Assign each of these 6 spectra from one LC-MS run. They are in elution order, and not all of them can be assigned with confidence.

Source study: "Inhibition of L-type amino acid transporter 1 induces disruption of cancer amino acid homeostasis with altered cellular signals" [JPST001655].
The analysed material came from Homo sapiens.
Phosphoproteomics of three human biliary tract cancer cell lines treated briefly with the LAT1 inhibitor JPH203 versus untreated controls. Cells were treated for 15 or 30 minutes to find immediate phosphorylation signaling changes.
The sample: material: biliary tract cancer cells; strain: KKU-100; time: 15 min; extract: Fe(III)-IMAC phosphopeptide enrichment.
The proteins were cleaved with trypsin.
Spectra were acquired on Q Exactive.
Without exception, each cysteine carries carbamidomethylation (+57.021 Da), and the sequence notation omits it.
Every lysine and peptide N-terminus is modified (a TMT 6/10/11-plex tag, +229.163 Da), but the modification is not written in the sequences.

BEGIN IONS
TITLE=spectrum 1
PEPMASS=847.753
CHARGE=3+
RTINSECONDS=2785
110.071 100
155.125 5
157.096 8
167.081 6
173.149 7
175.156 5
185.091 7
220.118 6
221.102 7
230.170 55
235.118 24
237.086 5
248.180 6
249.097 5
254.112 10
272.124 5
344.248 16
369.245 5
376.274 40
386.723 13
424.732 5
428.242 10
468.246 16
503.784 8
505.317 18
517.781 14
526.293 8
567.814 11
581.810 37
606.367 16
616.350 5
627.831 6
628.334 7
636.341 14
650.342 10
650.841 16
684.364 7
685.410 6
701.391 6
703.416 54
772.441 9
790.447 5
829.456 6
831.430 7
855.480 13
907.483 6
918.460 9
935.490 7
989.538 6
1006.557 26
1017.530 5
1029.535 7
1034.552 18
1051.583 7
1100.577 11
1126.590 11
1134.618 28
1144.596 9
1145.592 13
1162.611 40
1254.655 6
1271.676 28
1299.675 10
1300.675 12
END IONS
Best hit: RNSNFSVQHPSSTS(ph)PTEK
Est. probability: 40%
Also possible: RNSNFSVQHPS(ph)STSPTEK - 20%; RNSNFSVQHPSS(ph)TSPTEK - 20%; RNSNFSVQHPSST(ph)SPTEK - 15%
Same sequence; the site is what is uncertain.
Protein: DNA excision repair protein ERCC-6 (ERCC6, Q03468); Precursor neutral mass: 2540.237 Da
Ions assigned (best match): Imm-H = 110.071 | int(PS-CO) = 157.096 | int(PS-H2O) = 167.081 | int(PS) = 185.091 | whole tag = 230.170 | int(HP) = 235.118 | int(PSS-H2O) = 254.112 | int(PSS) = 272.124 | y1 = 376.274 | y5-H3PO4 2+ = 386.723 | b5 2+ = 424.732 | b6 2+ = 468.246 | y2 = 505.317 | b7 2+ = 517.781 | b8 2+ = 581.810 | y3 = 606.367 | b9 2+ = 650.342 | b4-NH3 = 684.364 | y4-H2O = 685.410 | b4 = 701.391 | y4 = 703.416 | y5-H3PO4 = 772.441 | b5-NH3 = 831.430 | b6-NH3 = 918.460 | b6 = 935.490 | a7 = 1006.557 | b7-NH3 = 1017.530 | b7 = 1034.552 | a8 = 1134.618 | b8-H2O = 1144.596 | b8-NH3 = 1145.592 | b8 = 1162.611 | a9 = 1271.676 | b9 = 1299.675 | b9 13C = 1300.675

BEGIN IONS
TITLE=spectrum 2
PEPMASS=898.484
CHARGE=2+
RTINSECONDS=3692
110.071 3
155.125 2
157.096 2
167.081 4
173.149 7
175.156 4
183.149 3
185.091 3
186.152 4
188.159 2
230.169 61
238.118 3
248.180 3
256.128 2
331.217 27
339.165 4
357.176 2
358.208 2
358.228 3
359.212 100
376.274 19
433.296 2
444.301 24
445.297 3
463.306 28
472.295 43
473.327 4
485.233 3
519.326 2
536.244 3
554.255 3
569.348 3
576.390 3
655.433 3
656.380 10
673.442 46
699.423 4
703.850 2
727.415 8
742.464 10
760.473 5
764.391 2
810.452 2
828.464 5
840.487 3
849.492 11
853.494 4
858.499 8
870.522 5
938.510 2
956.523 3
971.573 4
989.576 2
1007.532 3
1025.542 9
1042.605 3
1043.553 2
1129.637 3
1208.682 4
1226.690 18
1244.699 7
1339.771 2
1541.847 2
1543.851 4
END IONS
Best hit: EIPSATQS(ph)PISK
Est. probability: 99%
Protein: Myb-binding protein 1A (MYBBP1A, Q9BQG0); Precursor neutral mass: 1794.953 Da
Ions assigned: int(PS-CO) = 157.096 | int(PS-H2O) = 167.081 | int(PS) = 185.091 | whole tag = 230.169 | int(PSA-H2O) = 238.118 | int(PSA) = 256.128 | a1 = 331.217 | int(PSAT) = 357.176 | b1 = 359.212 | y1 = 376.274 | a2 = 444.301 | y2-H2O = 445.297 | y2 = 463.306 | b2 = 472.295 | int(PSATQ) = 485.233 | b3 = 569.348 | y3 = 576.390 | y4-H2O = 655.433 | b4 = 656.380 | y4 = 673.442 | a5 = 699.423 | b5 = 727.415 | y5-H3PO4 = 742.464 | b6-H2O = 810.452 | b6 = 828.464 | precursor-H3PO4 2+ = 849.492 | y6-H3PO4 = 870.522 | b7-H2O = 938.510 | b7 = 956.523 | y7-H3PO4 = 971.573 | b8-H3PO4 = 1025.542 | y8-H3PO4 = 1042.605 | y9-H3PO4 = 1129.637 | y10-H3PO4 = 1226.690 | y11-H3PO4 = 1339.771

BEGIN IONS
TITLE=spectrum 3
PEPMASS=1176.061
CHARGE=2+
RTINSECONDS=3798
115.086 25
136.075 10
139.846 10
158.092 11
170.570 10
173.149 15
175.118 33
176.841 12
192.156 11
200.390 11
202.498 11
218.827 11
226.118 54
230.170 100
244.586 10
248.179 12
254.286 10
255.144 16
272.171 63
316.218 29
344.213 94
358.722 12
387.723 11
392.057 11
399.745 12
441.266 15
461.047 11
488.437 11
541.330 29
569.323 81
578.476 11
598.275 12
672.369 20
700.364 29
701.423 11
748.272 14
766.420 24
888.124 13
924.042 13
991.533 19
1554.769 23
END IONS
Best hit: NPQMPQYSSPQPGSALS(ph)PR
Est. probability: 80%
Also possible: NPQMPQYSSPQPGS(ph)ALSPR - 10%
Same sequence; the site is what is uncertain.
Protein: AT-rich interactive domain-containing protein 1A (ARID1A, O14497); Precursor neutral mass: 2350.107 Da
Ions assigned (best match): Imm-Y = 136.075 | y1-NH3 = 158.092 | y1 = 175.118 | int(PQ) = 226.118 | whole tag = 230.170 | y2-NH3 = 255.144 | y2 = 272.171 | a1 = 316.218 | b1 = 344.213 | b2 = 441.266 | a3 = 541.330 | b3 = 569.323 | a4 = 672.369 | b4 = 700.364 | y8-H3PO4 = 766.420 | y10-H3PO4 = 991.533

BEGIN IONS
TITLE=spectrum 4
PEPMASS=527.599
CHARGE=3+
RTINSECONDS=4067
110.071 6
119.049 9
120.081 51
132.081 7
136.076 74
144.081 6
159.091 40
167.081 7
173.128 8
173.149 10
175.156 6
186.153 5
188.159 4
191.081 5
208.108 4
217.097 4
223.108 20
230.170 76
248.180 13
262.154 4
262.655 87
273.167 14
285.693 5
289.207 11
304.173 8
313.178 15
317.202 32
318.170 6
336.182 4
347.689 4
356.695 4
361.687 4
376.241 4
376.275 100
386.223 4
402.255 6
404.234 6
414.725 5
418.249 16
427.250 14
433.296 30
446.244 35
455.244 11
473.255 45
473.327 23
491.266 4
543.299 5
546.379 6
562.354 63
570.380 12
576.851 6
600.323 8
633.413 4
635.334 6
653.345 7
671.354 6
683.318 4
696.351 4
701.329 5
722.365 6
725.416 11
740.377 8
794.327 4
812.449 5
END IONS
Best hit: SSS(ph)PTSYWK
Est. probability: 70%
Also possible: SSSPT(ph)SYWK - 25%
Same sequence; the site is what is uncertain.
Protein: Unconventional myosin-XVIIIa (MYO18A, Q92614); Precursor neutral mass: 1579.775 Da
Ions assigned (best match): Imm-Y = 136.076 | Imm-W = 159.091 | whole tag = 230.170 | y2-NH3 2+ = 273.167 | a1 = 289.207 | b1 = 317.202 | a2 = 376.241 | y1 = 376.275 | b2-H2O = 386.223 | b2 = 404.234 | b3-H3PO4 = 473.255 | y2 = 562.354 | b5-H3PO4 = 671.354 | y3 = 725.416 | y4 = 812.449

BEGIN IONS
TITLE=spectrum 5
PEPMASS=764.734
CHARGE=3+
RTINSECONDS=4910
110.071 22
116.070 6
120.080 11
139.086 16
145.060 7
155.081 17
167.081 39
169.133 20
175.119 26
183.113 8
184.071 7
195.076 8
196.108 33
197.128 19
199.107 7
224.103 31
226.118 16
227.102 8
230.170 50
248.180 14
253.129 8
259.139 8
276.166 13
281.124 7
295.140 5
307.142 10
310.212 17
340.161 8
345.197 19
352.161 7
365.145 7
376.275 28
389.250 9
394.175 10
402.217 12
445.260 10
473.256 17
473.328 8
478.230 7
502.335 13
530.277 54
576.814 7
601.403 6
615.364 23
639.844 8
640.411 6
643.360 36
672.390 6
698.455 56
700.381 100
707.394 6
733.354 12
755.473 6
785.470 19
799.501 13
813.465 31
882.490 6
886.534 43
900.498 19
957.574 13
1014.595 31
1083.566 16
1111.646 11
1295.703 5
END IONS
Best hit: DGAGLGLSGGS(ph)PGASTPVLLTR
Est. probability: 98%
Protein: FHF complex subunit HOOK-interacting protein 1B (FHIP1B, Q8N612); Precursor neutral mass: 2291.180 Da
Ions assigned: int(SG) = 145.060 | int(PG) = 155.081 | int(PV-CO) = 169.133 | y1 = 175.119 | int(PV) = 197.128 | int(TP) = 199.107 | int(PGA) = 226.118 | whole tag = 230.170 | y2-NH3 = 259.139 | y2 = 276.166 | int(PVL) = 310.212 | b1 = 345.197 | y3 = 389.250 | b2 = 402.217 | a3 = 445.260 | b3 = 473.256 | y4 = 502.335 | b4 = 530.277 | y5 = 601.403 | a5 = 615.364 | b5 = 643.360 | a6 = 672.390 | y6 = 698.455 | b6 = 700.381 | a7 = 785.470 | y7 = 799.501 | b7 = 813.465 | b8-H2O = 882.490 | y8 = 886.534 | b8 = 900.498 | y9 = 957.574 | y10 = 1014.595 | b11-H3PO4 = 1083.566 | y11 = 1111.646

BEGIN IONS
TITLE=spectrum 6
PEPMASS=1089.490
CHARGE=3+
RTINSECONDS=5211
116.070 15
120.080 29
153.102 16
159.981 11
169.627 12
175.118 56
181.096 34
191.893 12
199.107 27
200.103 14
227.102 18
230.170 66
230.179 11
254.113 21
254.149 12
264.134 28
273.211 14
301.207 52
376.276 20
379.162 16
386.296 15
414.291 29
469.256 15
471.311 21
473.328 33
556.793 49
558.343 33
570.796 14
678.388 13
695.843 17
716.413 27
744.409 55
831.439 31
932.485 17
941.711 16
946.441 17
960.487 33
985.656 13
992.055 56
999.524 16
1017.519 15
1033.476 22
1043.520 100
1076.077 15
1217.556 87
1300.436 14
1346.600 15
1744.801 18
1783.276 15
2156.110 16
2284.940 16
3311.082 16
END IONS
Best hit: AIGSGESET(ph)PPSTPTAQEPSSSGGFEFFR
Est. probability: 80%
Precursor neutral mass: 3265.448 Da
Ions assigned: Imm-F = 120.080 | y1 = 175.118 | int(TP-H2O) = 181.096 | int(TP) = 199.107 | int(AQ) = 200.103 | int(EP) = 227.102 | whole tag = 230.170 | a1 = 273.211 | b1 = 301.207 | a2 = 386.296 | b2 = 414.291 | y3 = 469.256 | b3 = 471.311 | b4 = 558.343 | a6 = 716.413 | b6 = 744.409 | b7 = 831.439 | a8 = 932.485 | y8 = 946.441 | b8 = 960.487 | y9 = 1033.476 | b9-H3PO4 = 1043.520 | y11 = 1217.556 | y12 = 1346.600